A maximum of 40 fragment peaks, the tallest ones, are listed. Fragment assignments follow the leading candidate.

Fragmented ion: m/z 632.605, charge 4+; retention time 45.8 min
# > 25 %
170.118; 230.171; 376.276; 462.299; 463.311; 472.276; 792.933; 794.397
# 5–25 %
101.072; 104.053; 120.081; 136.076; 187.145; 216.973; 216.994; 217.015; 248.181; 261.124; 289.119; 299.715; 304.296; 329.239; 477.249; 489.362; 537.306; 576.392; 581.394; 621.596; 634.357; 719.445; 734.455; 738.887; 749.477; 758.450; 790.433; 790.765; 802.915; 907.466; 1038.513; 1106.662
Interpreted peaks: -
Hits: unassigned
Measured neutral mass: 2526.391 Da

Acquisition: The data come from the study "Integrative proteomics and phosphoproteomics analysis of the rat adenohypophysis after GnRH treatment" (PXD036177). The sample is from Rattus norvegicus. Experimental condition: material: adenohypophysis; multiplexed conditions: negative control and GnRH (gonadorelin) treated. Proteins were cut into peptides with trypsin. Acquired on Q Exactive HF with HCD.